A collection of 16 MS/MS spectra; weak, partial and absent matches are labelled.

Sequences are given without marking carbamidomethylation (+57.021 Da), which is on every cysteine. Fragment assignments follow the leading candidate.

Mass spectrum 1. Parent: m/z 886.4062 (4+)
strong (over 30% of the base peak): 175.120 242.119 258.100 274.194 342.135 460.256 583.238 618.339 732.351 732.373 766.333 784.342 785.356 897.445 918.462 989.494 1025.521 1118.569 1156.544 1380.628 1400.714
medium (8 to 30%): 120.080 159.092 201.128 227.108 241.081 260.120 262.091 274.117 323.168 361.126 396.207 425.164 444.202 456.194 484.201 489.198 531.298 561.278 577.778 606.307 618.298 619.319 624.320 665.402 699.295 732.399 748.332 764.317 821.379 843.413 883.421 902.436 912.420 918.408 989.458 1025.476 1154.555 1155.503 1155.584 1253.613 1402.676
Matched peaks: 918.462 -> y8; 897.445 -> b8; 274.194 -> y2; 989.494 -> y9; 175.120 -> y1; 342.135 -> int PED; 784.342 -> b7; 460.256 -> y4; 766.333 -> b7-H2O; 732.373 -> y7; 618.339 -> y6; 624.320 -> b6; 1154.555 -> b10; 618.298 -> b11-H2O^2; 606.307 -> b6-H2O; 120.080 -> imm(F); 531.298 -> y5; 577.778 -> b10^2; 159.092 -> imm(W); 1025.476 -> b9; 1253.613 -> b11
Putative IDs:
1. GTQHSLCIQEVFPEDTGTYTCEAWNSAGEVR (confidence 90%)
Chemical formula: C150H224N42O54S2 | Monoisotopic mass: 3541.5514 Da | Share of listed intensity explained: 44% | Protein match: Myosin light chain kinase, smooth muscle (MYLK, Q15746) | Organism: Homo sapiens

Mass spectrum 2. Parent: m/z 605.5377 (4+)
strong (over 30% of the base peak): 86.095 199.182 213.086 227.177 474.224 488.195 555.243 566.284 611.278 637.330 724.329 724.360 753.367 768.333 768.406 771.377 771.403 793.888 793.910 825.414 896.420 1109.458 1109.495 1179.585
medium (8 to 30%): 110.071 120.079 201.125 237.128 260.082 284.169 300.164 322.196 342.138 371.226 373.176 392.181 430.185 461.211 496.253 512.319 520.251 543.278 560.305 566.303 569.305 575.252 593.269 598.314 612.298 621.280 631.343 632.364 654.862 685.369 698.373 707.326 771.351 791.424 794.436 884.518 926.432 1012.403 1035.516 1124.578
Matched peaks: 611.278 -> b6; 86.095 -> imm(L/I); 1109.458 -> y9; 724.360 -> b7; 555.243 -> y9^2; 896.420 -> b9; 768.333 -> y6; 1179.585 -> b12-H2O; 753.367 -> y13-H2O^2; 621.280 -> y5; 593.269 -> b6-H2O; 120.079 -> imm(F); 1012.403 -> y8; 496.253 -> b5; 373.176 -> y3-H2O; 110.071 -> imm(H)
Putative IDs:
1. HSTGIDIGDSLTIPDEFTEDEK (confidence 90%)
Chemical formula: C103H159N25O42 | Monoisotopic mass: 2418.1074 Da | Share of listed intensity explained: 32% | Protein match: Mitochondrial adenyl nucleotide antiporter SLC25A24 (SLC25A24, Q6NUK1) | Organism: Homo sapiens

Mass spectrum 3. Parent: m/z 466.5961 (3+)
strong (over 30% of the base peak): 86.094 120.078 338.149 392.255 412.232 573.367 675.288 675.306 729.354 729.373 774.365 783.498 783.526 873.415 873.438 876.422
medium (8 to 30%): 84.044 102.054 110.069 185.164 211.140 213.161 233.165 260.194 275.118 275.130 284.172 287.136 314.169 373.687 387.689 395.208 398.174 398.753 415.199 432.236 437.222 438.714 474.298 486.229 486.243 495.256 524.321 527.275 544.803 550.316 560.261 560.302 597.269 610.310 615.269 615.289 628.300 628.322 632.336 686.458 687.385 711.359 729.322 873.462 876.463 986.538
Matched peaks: 783.498 -> y7; 573.367 -> y5; 392.255 -> y7^2; 86.094 -> imm(L/I); 260.194 -> y2; 686.458 -> y6; 415.199 -> b4; 474.298 -> y4; 597.269 -> b6-H2O; 615.269 -> b6; 287.136 -> b3; 486.229 -> b5; 398.174 -> b4-NH3; 84.044 -> imm(E-H2O)
Putative IDs:
1. TGQQAEPLVVDLK (confidence 99%)
Chemical formula: C61H104N16O21 | Monoisotopic mass: 1396.7562 Da | Share of listed intensity explained: 26% | Protein match: Disabled homolog 2 (DAB2, P98082) | Organism: Homo sapiens

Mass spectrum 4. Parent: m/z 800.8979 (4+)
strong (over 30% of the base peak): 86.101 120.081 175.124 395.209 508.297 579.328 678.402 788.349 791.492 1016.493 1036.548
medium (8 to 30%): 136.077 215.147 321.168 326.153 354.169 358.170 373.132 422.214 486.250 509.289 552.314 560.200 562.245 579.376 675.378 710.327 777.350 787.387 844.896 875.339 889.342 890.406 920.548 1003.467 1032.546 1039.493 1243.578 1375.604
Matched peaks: 678.402 -> y6; 579.328 -> y5; 508.297 -> y4; 395.209 -> y3; 791.492 -> y7; 1016.493 -> y17-NH3^2; 120.081 -> imm(F); 175.124 -> y1; 509.289 -> y9-H2O^2; 136.077 -> imm(Y); 560.200 -> int HCFD; 920.548 -> y8
Putative IDs:
1. ALEENEISEHCFDLIFAFDEIVALGYR (confidence 60%)

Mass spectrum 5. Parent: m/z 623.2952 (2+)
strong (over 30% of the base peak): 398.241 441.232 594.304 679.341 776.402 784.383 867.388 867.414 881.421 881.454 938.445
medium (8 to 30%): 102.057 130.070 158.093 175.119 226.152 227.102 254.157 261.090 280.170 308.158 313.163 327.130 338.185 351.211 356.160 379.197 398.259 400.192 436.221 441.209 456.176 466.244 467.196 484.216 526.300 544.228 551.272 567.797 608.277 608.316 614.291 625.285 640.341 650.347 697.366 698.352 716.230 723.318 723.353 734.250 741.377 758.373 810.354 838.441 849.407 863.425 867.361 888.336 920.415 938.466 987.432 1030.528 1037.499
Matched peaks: 594.304 -> y5; 867.388 -> y8; 938.445 -> y9; 280.170 -> a3; 723.353 -> y6; 849.407 -> y8-H2O; 466.244 -> y3; 158.093 -> y1-NH3; 436.221 -> b5; 379.197 -> b4; 175.119 -> y1; 920.415 -> y9-H2O; 308.158 -> b3; 338.185 -> y2; 614.291 -> precursor-H2O^2; 1037.499 -> y10; 102.057 -> imm(E)
Putative IDs:
1. [-17.0265]-QPVAGSEGAQYR (confidence 99%)
Chemical formula: C53H80N16O19 | Monoisotopic mass: 1244.5786 Da | Share of listed intensity explained: 27% | Protein match: Testin (TES, Q9UGI8) | Organism: Homo sapiens

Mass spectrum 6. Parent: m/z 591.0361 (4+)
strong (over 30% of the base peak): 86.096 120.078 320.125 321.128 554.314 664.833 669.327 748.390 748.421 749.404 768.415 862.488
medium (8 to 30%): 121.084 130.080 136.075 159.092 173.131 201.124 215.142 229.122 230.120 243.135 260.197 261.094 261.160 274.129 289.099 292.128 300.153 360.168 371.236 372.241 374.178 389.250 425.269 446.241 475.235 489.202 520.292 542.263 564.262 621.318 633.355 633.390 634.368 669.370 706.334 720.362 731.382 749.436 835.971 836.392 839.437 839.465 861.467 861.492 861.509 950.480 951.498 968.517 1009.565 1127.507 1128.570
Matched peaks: 86.096 -> imm(L/I); 554.314 -> y4; 768.415 -> y6; 669.327 -> y5; 215.142 -> a2; 839.437 -> y7; 564.262 -> y9^2; 136.075 -> imm(Y); 243.135 -> b2; 300.153 -> b3; 159.092 -> imm(W); 1127.507 -> y9; 425.269 -> y3; 950.480 -> y8-NH3
Putative IDs:
1. LEGYWGEAQSLCQAVDEHLR (confidence 90%)
Chemical formula: C102H153N29O34S | Monoisotopic mass: 2360.0855 Da | Share of listed intensity explained: 23% | Protein match: Neurabin-2 (PPP1R9B, Q96SB3) | Organism: Homo sapiens

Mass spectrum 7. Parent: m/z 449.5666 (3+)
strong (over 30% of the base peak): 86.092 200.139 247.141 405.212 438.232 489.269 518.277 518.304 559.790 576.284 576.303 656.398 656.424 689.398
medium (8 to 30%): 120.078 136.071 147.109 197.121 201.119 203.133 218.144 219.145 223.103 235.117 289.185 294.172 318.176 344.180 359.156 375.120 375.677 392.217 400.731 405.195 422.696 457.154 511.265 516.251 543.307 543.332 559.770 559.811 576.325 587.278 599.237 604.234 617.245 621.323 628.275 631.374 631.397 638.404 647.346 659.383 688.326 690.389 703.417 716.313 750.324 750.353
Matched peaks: 405.212 -> y4; 617.245 -> b6; 716.313 -> b7; 599.237 -> b6-H2O; 318.176 -> y3; 631.374 -> y6
Putative IDs:
1. EISDGDVIISGNK (confidence 90%)
Chemical formula: C56H95N15O23 | Monoisotopic mass: 1345.6725 Da | Share of listed intensity explained: 10% | Protein match: Epidermal growth factor receptor (EGFR, P00533) | Organism: Homo sapiens

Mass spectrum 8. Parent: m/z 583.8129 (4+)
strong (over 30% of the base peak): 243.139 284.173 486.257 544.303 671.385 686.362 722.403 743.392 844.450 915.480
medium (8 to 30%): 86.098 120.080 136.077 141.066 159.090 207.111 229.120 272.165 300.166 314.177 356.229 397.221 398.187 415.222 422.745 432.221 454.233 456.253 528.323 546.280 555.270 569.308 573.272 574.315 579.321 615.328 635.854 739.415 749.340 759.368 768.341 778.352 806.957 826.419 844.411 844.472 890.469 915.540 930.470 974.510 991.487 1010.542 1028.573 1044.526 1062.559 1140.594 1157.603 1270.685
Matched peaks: 844.450 -> y8; 915.480 -> y9; 743.392 -> y7; 686.362 -> y6; 284.173 -> y2; 555.270 -> b5-H2O; 86.098 -> imm(L/I); 635.854 -> y12^2; 398.187 -> int PYH; 1157.603 -> y11; 159.090 -> imm(W); 615.328 -> y5; 573.272 -> b5; 1028.573 -> y10; 415.222 -> int TAIE; 806.957 -> y16^2; 826.419 -> y8-H2O; 1010.542 -> y10-H2O; 120.080 -> imm(F); 136.077 -> imm(Y); 272.165 -> a3; 1270.685 -> y12; 991.487 -> b9; 1140.594 -> y11-NH3; 1044.526 -> b10-H2O
Putative IDs:
1. ADIWSFGITAIELATGAAPYHK (confidence 90%)
Chemical formula: C109H162N26O31 | Monoisotopic mass: 2331.1899 Da | Share of listed intensity explained: 47% | Protein match: Serine/threonine-protein kinase OSR1 (OXSR1, O95747) | Organism: Homo sapiens

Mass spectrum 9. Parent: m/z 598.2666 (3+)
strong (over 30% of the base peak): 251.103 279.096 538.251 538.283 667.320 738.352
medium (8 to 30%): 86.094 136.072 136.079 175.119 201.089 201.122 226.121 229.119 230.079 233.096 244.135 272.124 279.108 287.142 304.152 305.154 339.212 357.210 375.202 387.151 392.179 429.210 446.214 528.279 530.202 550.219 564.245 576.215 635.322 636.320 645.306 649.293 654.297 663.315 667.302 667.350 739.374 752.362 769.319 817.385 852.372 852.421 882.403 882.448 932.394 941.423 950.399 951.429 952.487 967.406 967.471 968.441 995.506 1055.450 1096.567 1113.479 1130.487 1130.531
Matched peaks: 251.103 -> a2; 738.352 -> y6; 279.096 -> b2; 538.251 -> y4; 375.202 -> y3; 86.094 -> imm(L/I); 649.293 -> y5-H2O; 852.372 -> y7; 1055.450 -> b9; 1130.487 -> y9; 667.302 -> y5; 175.119 -> y1; 967.406 -> y8; 392.179 -> b3; 950.399 -> y8-NH3; 272.124 -> int DGV
Putative IDs:
1. DYIDGVYDNAEYAER (confidence 99%)
Chemical formula: C78H109N19O30 | Monoisotopic mass: 1791.7588 Da | Share of listed intensity explained: 36% | Protein match: CD109 antigen (CD109, Q6YHK3) | Organism: Homo sapiens

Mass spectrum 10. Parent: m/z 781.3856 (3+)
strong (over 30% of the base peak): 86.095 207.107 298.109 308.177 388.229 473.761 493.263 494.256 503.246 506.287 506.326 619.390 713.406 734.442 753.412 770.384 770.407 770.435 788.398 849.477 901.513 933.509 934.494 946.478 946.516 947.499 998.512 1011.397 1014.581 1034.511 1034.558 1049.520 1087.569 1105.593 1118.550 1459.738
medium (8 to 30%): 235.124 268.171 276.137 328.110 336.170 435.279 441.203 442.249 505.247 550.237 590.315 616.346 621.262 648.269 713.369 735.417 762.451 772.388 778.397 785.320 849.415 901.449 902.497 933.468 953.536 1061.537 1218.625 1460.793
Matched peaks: 770.407 -> y7; 713.406 -> y6; 1087.569 -> y10-H2O; 86.095 -> imm(L/I); 1034.511 -> y9; 503.246 -> y4; 388.229 -> y3; 1011.397 -> b9; 621.262 -> b6; 933.468 -> y8; 616.346 -> y5; 1218.625 -> y11
Putative IDs:
1. SFEADAFQDLLATYGPLDNVR (confidence 90%)
Chemical formula: C105H156N26O35 | Monoisotopic mass: 2341.1226 Da | Share of listed intensity explained: 21% | Protein match: N-acetylglucosamine-6-phosphate deacetylase (AMDHD2, Q9Y303) | Organism: Homo sapiens

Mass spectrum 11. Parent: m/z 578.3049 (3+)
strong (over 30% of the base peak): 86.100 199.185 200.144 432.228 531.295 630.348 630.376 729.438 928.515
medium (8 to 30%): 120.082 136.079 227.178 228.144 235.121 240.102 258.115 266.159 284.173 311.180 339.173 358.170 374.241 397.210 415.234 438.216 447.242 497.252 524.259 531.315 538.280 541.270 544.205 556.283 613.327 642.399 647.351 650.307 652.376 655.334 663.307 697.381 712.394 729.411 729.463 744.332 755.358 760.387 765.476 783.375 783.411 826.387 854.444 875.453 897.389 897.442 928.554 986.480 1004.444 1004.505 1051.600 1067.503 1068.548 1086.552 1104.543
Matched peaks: 432.228 -> y4; 531.295 -> y5; 630.348 -> y6; 729.438 -> y7; 199.185 -> a2; 86.100 -> imm(L/I); 613.327 -> y6-NH3; 358.170 -> y3-NH3; 227.178 -> b2; 1068.548 -> y10-H2O; 1086.552 -> y10; 120.082 -> imm(F); 986.480 -> b9-H2O; 647.351 -> b6; 374.241 -> b3; 712.394 -> y7-NH3
Putative IDs:
1. LLFSADNNEVVVGAER (confidence 90%)
Chemical formula: C75H121N21O26 | Monoisotopic mass: 1731.8792 Da | Share of listed intensity explained: 38% | Protein match: Delta-sarcoglycan (SGCD, Q92629) | Organism: Homo sapiens

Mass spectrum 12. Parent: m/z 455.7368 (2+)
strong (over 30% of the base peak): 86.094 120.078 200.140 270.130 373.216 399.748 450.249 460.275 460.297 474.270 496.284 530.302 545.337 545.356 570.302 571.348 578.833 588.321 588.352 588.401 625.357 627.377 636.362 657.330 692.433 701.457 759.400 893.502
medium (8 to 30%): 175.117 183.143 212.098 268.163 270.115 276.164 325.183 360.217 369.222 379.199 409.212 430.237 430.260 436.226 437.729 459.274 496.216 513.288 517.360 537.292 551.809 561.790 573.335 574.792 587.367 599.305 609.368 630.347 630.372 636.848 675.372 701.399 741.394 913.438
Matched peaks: 373.216 -> y3; 409.212 -> b4; 175.117 -> y1; 276.164 -> y2; 599.305 -> y5
Putative IDs:
1. DVPPEPTR (confidence 90%)
Chemical formula: C39H63N11O14 | Monoisotopic mass: 909.4556 Da | Share of listed intensity explained: 8% | Protein match: Zinc finger protein 408 (ZNF408, Q9H9D4) | Organism: Homo sapiens

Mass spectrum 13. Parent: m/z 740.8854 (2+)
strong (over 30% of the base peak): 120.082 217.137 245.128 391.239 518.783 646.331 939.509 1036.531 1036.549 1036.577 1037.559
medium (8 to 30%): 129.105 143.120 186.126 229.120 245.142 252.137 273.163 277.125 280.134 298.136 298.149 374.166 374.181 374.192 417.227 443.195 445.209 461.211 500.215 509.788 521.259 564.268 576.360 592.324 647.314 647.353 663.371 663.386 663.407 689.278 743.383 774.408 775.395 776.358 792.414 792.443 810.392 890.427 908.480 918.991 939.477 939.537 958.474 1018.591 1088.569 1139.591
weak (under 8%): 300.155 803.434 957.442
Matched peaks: 120.082 -> imm(F); 391.239 -> y3; 518.783 -> y9^2; 1036.549 -> y9; 939.509 -> y8; 663.386 -> y6; 792.414 -> y7; 592.324 -> y10^2; 280.134 -> b3-H2O; 775.395 -> y7-NH3; 576.360 -> y5; 445.209 -> b4; 298.136 -> b3; 774.408 -> y7-H2O
Putative IDs:
1. [-17.0265]-QSVFPFESGKPFK (confidence 99%)
Chemical formula: C72H101N15O19 | Monoisotopic mass: 1479.7398 Da | Share of listed intensity explained: 35% | Protein match: Galectin-3 (LGALS3, P17931) | Organism: Homo sapiens

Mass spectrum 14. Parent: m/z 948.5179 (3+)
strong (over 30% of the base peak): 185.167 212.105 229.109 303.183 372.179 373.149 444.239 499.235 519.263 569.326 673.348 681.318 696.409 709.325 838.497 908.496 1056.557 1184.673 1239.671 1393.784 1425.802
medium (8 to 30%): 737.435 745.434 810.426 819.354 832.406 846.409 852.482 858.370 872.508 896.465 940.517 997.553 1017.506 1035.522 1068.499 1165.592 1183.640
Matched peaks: 1393.784 -> y12; 908.496 -> y8; 519.263 -> y5; 185.167 -> a2; 303.183 -> y3; 1239.671 -> b10; 1183.640 -> y10; 745.434 -> y7; 940.517 -> b8
Putative IDs:
1. IVEIINEELWPNPLQFYLLSEGAR (confidence 60%)

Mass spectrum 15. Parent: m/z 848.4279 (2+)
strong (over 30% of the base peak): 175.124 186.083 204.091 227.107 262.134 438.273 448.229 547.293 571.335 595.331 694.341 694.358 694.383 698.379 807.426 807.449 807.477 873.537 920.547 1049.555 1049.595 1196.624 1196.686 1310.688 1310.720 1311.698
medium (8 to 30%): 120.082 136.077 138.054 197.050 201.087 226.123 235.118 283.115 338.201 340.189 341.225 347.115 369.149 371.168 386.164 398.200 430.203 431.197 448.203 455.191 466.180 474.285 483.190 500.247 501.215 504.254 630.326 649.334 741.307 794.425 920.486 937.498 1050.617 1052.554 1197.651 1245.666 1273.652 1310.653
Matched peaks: 1049.555 -> y9; 694.358 -> y6; 547.293 -> y5; 807.426 -> y7; 1310.688 -> y11; 1196.624 -> y10; 386.164 -> b4; 120.082 -> imm(F); 483.190 -> b5-NH3; 430.203 -> y4-H2O; 201.087 -> b2
Putative IDs:
1. EAGQNFEIIFVSADR (confidence 99%)
Chemical formula: C75H114N20O25 | Monoisotopic mass: 1694.8264 Da | Share of listed intensity explained: 19% | Protein match: Nucleoredoxin (NXN, Q6DKJ4) | Organism: Homo sapiens

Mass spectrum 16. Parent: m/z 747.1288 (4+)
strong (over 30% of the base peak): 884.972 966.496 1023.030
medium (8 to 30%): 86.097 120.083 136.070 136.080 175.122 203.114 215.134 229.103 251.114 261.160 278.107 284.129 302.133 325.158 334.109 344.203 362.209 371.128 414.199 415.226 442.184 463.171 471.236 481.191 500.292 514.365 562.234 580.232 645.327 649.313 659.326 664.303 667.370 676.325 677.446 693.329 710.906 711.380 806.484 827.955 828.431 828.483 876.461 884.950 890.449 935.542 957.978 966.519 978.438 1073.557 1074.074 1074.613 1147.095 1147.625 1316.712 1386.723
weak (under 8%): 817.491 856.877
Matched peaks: 966.496 -> y15^2; 1023.030 -> y16^2; 175.122 -> y1; 884.950 -> y14^2; 120.083 -> imm(F); 957.978 -> y15-NH3^2; 935.542 -> y7; 693.329 -> b6; 677.446 -> y5; 86.097 -> imm(L/I); 562.234 -> b5-H2O; 1316.712 -> y10-NH3; 876.461 -> y14-NH3^2; 1074.613 -> y8-NH3; 667.370 -> y10^2; 1147.095 -> y18^2; 334.109 -> int MDS; 514.365 -> y4; 806.484 -> y6; 1073.557 -> y17^2; 362.209 -> int IFT; 463.171 -> b4-H2O
Putative IDs:
1. FMDSVIFTLYNYASNQREEYLLLR (confidence 90%)
Chemical formula: C137H205N33O40S | Monoisotopic mass: 2984.4742 Da | Share of listed intensity explained: 44% | Protein match: Ras GTPase-activating-like protein IQGAP1 (IQGAP1, P46940) | Organism: Homo sapiens

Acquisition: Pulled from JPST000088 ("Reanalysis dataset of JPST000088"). This sample is of Homo sapiens origin. Raw data were re-searched with three search engines and a combined score under target-decoy FDR control. Runs are repeated analyses of the same fibroblast line, with no experimental groups. Digested with trypsin. For these measurements the instrument was TripleTOF 5600.